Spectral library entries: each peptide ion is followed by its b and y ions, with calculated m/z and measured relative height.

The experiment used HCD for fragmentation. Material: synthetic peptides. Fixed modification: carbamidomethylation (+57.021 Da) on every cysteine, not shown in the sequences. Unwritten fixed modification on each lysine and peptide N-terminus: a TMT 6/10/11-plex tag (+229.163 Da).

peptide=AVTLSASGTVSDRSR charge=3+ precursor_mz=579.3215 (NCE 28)
175.119	8	y1
209.630	100	y3++
262.151	3	y2
267.143	1	y4++
301.207	5	b1
310.659	2	y5++
360.193	3	y6++
400.276	3	b2
410.717	2	y7++
418.252	2	y3
439.228	3	y8++
482.744	4	y9++
501.323	4	b3
518.263	3	y10++
533.279	1	y4
561.779	2	y11++
614.407	6	b4
618.321	2	y12++
620.311	4	y5
668.844	5	y13++
701.440	4	b5
718.379	5	y14++
719.379	3	y6
737.907	3	b13++
772.477	4	b6
781.423	4	b14++
859.509	1	b7
1017.578	1	b9
1318.705	7	b12

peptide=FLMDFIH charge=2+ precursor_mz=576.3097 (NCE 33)
156.077	100	y1
269.161	8	y2
377.239	5	b1
416.229	3	y3
490.323	6	b2
621.363	5	b3
736.390	53	b4
883.459	54	b5
996.543	26	b6

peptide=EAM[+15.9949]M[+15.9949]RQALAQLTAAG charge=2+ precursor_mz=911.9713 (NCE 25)
359.213	11	b1
596.804	5	b8++
632.323	5	b9++
696.352	16	b10++
752.894	42	b11++
803.418	53	b12++
838.937	79	b13++
874.455	100	b14++

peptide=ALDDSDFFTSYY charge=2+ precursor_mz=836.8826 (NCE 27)
182.081	4	y1
345.145	23	y2
414.291	2	b2
432.177	3	y3
529.318	4	b3
533.224	3	y4
644.345	6	b4
680.293	1	y5
731.377	4	b5
846.404	60	b6
993.473	100	b7
1140.541	35	b8
1241.589	16	b9
1328.621	18	b10

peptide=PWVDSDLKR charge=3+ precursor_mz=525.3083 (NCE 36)
175.119	46	y1
266.692	2	y2++
323.234	80	y3++
380.748	3	y4++
424.264	100	y5++
481.777	2	y6++
513.302	17	b2
531.311	5	y7++
612.371	9	b3
624.351	6	y8++
645.461	3	y3
700.403	25	b8++
727.398	51	b4
814.430	2	b5
847.520	5	y5
929.457	32	b6
962.547	5	y6
1061.615	5	y7
1247.695	3	y8

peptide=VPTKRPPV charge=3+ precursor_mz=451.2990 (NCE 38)
215.139	31	y2
312.192	44	y3
329.239	50	b1
413.279	1	y5++
442.802	17	b4++
463.803	2	y6++
468.293	2	y4
512.329	100	y7++
520.853	7	b5++
527.339	2	b3
1023.651	3	y7